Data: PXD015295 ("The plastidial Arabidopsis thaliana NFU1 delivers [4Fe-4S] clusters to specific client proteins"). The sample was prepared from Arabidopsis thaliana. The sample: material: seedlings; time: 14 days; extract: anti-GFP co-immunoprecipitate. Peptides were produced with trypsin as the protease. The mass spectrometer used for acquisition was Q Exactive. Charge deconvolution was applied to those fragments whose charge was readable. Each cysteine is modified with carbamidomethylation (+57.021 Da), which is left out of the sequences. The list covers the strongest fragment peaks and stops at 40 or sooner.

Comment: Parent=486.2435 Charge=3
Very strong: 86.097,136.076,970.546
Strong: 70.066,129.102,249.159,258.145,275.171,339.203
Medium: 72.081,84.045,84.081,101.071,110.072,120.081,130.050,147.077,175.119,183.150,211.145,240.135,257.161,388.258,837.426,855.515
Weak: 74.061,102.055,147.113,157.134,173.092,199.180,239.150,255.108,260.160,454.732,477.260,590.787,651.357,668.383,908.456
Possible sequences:
1. YLNGTAADKNYAR	90%
Mods: none
Elemental formula: C63H97N19O21
Mass error: -1.4 ppm
Explained intensity: 34%
Cleavages seen: 5 of 12
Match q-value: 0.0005
Observed mass: 1455.709 Da
What each peak is: {"74.061": "immonium T", "84.081": "immonium K-NH3", "86.097": "immonium L/I", "136.076": "immonium Y", "175.119": "y1", "249.159": "a2", "454.732": "y8++", "590.787": "y11++", "651.357": "y5", "837.426": "y7", "908.456": "y8"}